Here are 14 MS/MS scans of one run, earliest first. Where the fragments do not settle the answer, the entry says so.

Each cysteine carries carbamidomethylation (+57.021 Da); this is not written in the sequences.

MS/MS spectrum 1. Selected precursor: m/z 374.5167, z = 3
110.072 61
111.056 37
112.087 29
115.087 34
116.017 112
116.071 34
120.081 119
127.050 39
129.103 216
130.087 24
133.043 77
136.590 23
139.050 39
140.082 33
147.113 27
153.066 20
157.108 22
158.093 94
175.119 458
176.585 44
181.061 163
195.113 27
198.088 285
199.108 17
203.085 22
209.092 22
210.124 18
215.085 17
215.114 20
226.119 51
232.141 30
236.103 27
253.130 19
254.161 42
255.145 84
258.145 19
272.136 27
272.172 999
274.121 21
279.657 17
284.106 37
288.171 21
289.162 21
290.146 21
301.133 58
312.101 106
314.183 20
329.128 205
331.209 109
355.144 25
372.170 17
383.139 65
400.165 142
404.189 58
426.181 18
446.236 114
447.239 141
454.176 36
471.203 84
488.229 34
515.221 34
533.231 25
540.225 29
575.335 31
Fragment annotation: 289.162 y2 +RN; 404.189 y3 +D; 533.231 y4 +E; 314.183 b3 +NKA; 272.136 y2-NH3; 515.221 y4-H2O; 226.119 b2-NH3; 112.087 immonium R-NH3; 120.081 immonium F
Best hit: NKAQFEDRN
Confidence: 55%

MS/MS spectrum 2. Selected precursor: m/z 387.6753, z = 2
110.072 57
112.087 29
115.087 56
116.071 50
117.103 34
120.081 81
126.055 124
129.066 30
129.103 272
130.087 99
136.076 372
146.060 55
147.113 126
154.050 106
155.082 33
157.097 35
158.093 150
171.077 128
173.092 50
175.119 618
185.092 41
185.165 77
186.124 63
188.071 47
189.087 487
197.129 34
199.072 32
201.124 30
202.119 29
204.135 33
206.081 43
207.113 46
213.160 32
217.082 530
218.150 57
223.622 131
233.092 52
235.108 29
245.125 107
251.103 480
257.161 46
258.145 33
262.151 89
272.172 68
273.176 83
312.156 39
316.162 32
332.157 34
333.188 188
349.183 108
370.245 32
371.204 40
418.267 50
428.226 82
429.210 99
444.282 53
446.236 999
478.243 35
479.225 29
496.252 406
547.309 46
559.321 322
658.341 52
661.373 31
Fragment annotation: -
Best hit: no reliable match

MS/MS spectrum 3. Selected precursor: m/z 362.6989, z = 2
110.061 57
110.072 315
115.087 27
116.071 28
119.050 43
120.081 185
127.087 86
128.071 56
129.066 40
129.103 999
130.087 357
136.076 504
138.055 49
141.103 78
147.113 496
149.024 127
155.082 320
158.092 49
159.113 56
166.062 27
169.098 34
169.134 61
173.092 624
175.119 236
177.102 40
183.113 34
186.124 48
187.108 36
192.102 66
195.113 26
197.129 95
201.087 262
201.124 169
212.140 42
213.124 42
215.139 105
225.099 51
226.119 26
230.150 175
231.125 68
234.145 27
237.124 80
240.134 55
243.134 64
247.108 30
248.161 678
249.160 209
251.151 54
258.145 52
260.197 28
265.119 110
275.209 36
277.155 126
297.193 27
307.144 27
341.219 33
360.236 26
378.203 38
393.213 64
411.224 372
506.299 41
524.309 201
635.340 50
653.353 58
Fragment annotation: -
Best hit: unknown

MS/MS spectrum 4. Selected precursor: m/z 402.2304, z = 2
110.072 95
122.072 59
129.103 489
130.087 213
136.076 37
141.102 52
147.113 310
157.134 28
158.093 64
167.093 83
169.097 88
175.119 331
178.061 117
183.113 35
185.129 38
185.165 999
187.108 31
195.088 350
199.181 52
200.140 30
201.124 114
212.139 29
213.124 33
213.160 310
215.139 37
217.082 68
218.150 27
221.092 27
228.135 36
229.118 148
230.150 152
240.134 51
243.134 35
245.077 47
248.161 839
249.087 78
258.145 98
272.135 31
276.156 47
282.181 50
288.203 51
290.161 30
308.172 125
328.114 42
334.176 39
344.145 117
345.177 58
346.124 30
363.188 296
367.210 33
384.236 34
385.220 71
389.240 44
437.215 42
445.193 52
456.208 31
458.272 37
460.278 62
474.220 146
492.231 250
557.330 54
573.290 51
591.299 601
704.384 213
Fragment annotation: 147.113 y1 +K; 248.161 y2 +T; 363.188 y3 +D; 492.231 y4 +E; 591.299 y5 +V; 704.384 y6 +L; 213.160 b2 +VL; 129.103 y1-H2O; 130.087 y1-NH3; 230.150 y2-H2O; 345.177 y3-H2O; 474.220 y4-H2O; 573.290 y5-H2O; 185.165 a2; 201.124 int. VE-CO; 217.082 int. DT; 229.118 int. VE; 245.077 int. ED; 328.114 int. EDT-H2O; 344.145 int. VED; 346.124 int. EDT; 445.193 int. VEDT
Best hit: VLVEDTK
Confidence: 98%

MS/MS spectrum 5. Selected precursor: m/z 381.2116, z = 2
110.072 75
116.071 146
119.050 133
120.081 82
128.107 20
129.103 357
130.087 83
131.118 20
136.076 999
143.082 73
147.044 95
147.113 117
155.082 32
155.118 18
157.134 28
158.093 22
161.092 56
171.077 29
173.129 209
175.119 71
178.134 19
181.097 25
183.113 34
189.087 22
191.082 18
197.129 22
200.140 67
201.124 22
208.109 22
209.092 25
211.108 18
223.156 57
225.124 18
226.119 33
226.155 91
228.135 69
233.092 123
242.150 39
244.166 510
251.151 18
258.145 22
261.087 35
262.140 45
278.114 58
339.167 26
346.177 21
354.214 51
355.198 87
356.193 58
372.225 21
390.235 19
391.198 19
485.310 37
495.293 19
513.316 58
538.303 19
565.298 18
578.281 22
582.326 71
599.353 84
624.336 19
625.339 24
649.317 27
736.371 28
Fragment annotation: -
Best hit: unassigned

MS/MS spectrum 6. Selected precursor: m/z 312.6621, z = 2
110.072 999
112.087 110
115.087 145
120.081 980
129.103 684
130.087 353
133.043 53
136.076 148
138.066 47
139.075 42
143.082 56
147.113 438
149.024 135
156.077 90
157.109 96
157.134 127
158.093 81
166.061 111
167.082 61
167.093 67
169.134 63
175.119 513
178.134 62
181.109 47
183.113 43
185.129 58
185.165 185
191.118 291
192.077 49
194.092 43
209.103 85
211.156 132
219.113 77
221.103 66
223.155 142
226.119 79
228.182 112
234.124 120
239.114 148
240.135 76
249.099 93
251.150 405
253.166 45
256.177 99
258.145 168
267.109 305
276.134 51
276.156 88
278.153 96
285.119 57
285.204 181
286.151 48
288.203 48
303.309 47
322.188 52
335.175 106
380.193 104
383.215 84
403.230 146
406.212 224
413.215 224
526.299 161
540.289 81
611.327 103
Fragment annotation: -
Best hit: unknown

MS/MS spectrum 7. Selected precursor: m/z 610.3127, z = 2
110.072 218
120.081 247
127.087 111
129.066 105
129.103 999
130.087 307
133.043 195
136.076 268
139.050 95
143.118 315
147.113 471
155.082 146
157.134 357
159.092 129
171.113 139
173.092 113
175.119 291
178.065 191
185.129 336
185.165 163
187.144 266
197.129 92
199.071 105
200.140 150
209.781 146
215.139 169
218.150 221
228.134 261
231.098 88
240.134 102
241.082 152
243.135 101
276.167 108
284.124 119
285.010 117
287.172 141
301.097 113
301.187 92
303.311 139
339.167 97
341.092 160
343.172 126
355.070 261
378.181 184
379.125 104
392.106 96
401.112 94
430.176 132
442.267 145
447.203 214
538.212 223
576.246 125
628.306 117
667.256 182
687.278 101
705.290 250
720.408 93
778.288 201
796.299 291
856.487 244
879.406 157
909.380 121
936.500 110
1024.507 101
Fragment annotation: -
Best hit: none found

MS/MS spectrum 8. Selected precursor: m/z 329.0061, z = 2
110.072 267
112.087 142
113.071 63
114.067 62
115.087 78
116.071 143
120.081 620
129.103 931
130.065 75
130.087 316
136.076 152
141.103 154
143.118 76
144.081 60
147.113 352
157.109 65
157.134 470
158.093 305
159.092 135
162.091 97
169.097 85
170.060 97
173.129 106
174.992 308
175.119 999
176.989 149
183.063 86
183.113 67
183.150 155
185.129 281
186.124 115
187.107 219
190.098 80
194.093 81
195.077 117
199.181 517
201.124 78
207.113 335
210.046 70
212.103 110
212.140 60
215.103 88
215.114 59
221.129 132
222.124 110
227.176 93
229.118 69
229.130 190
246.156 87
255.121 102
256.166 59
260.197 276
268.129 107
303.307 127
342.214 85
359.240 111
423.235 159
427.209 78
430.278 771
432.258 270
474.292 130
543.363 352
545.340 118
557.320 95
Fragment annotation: -
Best hit: none found

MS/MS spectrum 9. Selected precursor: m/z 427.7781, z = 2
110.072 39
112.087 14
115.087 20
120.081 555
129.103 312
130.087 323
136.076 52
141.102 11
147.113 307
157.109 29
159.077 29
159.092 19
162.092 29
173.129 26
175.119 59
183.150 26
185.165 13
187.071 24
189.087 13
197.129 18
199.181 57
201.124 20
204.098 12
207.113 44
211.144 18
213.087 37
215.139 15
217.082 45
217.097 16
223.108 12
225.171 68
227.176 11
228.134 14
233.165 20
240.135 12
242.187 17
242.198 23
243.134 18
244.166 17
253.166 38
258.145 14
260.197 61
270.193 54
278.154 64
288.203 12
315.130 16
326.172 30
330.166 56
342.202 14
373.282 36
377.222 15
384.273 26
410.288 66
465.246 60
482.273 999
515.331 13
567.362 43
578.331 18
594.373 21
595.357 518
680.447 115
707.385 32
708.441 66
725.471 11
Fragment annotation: 147.113 y1 +K; 260.197 y2 +I; 373.282 y3 +L; 270.193 b2 +RL; 482.273 b4 +PD; 595.357 b5 +L; 708.441 b6 +I; 129.103 y1-H2O; 130.087 y1-NH3; 242.187 y2-H2O; 253.166 b2-NH3; 465.246 b4-NH3; 578.331 b5-NH3; 242.198 a2; 567.362 a5; 680.447 a6; 183.150 int. LP-CO; 199.181 int. LI-CO; 211.144 int. LP; 213.087 int. PD; 227.176 int. LI; 326.172 int. LPD; 342.202 int. DLI; 112.087 immonium R-NH3
Best hit: RLPDLIK
Confidence: 45%

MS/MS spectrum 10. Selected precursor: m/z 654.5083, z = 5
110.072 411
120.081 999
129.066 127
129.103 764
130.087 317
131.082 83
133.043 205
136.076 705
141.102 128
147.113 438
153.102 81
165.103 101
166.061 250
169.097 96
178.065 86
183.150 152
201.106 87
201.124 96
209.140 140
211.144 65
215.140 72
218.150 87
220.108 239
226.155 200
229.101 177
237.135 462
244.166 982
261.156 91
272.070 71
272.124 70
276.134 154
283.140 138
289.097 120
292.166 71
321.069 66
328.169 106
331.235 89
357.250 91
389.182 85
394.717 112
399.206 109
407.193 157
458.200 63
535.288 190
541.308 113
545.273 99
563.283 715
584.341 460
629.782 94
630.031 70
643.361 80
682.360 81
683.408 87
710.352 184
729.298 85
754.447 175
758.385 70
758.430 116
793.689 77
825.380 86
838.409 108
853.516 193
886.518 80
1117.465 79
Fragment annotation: -
Best hit: none found

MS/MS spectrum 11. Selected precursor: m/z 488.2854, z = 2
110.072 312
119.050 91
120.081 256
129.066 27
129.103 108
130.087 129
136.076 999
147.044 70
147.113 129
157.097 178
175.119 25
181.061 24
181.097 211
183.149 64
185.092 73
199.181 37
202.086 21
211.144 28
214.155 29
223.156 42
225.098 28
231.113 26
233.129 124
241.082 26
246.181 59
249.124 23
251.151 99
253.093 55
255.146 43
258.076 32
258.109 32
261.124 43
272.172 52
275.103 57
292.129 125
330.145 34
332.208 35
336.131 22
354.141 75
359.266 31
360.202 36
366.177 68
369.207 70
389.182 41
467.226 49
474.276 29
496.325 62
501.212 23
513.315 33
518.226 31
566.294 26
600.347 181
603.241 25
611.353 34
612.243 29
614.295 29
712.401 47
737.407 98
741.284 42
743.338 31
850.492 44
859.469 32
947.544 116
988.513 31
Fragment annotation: -
Best hit: no reliable match
Several fragments fit a peptide of similar m/z: SPYQEFTDHLVK, 3+, precursor 488.58. Ions: 147.113 y1; 185.092 b2; 246.181 y2; 359.266 y3; 496.325 y4; 611.353 y5; 712.401 y6; 859.469 y7; 988.513 y8

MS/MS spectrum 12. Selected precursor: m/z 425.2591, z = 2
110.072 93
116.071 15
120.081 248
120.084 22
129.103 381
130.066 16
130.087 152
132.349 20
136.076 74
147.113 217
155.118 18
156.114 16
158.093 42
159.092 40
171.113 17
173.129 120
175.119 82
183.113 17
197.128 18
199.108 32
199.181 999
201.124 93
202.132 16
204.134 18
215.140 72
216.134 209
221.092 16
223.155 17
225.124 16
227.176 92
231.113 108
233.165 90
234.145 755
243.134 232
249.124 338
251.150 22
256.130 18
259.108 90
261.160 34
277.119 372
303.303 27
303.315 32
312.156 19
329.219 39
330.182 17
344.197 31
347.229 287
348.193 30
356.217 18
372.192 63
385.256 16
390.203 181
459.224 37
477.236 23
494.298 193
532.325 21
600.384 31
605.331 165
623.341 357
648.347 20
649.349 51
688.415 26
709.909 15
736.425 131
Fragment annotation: 147.113 y1 +K; 234.145 y2 +S; 347.229 y3 +L; 494.298 y4 +F; 623.341 y5 +E; 736.425 y6 +I; 227.176 b2 +LI; 356.217 b3 +E; 129.103 y1-H2O; 130.087 y1-NH3; 216.134 y2-H2O; 329.219 y3-H2O; 605.331 y5-H2O; 199.181 a2; 173.129 int. LS-CO; 183.113 int. LS-H2O; 201.124 int. LS; 215.140 int. IE-CO; 225.124 int. IE-H2O; 233.165 int. FL-CO; 243.134 int. IE; 249.124 int. EF-CO; 259.108 int. EF-H2O; 261.160 int. FL; 277.119 int. EF; 330.182 int. FLS-H2O; 348.193 int. FLS; 372.192 int. IEF-H2O; 390.203 int. IEF; 477.236 int. EFLS; 120.081 immonium F
Best hit: LIEFLSK
Confidence: 65%
Other possibilities: ILEFLSK, 25%
These differ only by I and L, which have the same mass.

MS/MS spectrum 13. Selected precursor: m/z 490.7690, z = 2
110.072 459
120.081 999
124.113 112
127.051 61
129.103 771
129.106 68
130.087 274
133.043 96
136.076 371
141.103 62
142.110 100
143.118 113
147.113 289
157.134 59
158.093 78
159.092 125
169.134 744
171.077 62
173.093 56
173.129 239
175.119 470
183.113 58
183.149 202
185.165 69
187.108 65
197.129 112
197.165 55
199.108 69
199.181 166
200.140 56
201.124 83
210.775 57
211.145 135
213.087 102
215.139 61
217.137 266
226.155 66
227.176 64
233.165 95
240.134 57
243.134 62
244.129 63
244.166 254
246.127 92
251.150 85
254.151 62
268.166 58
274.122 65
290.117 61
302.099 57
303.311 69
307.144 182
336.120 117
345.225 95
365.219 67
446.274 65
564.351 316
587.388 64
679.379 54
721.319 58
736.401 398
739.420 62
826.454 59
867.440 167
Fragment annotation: -
Best hit: no confident match

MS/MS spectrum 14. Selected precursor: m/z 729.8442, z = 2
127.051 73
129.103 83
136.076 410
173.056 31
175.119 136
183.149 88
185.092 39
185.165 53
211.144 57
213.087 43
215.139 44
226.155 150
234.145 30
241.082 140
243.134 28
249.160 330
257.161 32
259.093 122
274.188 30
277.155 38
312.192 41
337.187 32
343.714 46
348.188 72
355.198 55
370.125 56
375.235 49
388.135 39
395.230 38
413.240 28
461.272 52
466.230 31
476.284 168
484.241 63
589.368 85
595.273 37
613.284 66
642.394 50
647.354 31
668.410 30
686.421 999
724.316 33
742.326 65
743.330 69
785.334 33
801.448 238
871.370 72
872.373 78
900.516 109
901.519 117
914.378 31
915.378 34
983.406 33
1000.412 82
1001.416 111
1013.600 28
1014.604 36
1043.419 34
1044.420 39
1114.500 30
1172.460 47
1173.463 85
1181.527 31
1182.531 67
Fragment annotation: -
Best hit: unidentified

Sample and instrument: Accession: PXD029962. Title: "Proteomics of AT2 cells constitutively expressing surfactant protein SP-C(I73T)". Sample organism: Mus musculus. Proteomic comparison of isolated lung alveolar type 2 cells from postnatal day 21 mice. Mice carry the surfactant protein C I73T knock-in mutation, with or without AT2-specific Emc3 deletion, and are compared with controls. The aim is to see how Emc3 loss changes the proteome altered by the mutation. Recorded for this sample: strain: C57BL/6J; material: isolated lung alveolar type 2 cells; genotype: Sftpc I73T knock-in (I73T/CreERT). Digested with trypsin. MS instrument: Q Exactive HF | fragmentation: HCD.